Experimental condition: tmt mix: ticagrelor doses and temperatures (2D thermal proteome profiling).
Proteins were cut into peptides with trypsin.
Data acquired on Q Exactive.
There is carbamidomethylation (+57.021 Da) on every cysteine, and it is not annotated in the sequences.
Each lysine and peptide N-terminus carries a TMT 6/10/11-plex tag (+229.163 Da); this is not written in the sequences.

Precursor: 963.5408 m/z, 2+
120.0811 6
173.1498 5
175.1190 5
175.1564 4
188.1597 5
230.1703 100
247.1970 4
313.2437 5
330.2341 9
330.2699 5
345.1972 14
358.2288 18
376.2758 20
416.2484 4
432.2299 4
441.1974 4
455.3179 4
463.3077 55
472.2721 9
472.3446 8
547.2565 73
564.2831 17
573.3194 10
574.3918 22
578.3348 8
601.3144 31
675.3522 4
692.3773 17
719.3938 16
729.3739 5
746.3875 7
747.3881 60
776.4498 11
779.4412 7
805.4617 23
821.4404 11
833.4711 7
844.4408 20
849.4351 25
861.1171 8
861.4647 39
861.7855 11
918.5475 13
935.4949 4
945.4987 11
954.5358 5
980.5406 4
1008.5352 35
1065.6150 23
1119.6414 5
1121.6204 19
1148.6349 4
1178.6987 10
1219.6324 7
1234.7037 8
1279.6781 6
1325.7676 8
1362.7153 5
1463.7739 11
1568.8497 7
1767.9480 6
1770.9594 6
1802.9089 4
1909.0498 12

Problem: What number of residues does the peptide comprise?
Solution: 12 residues.

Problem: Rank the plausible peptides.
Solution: QNEFIFILNDSK [99%]

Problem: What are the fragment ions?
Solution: 376.28: y1; 463.31: y2; 578.33: y3; 692.38: y4; 805.46: y5; 918.55: y6; 1065.62: y7; 1178.70: y8; 1325.77: y9; 1568.85: y11; 358.23: b1; 472.27: b2; 601.31: b3; 861.46: b5; 1008.54: b6; 1121.62: b7; 1234.70: b8; 1463.77: b10; 675.35: y4-NH3; 719.39: y10-NH3++; 844.44: b5-NH3; 330.23: a1; 573.32: a3; 833.47: a5; 980.54: a6; 954.54: p-H2O++; 120.08: Imm-F; 230.17: cleaved tag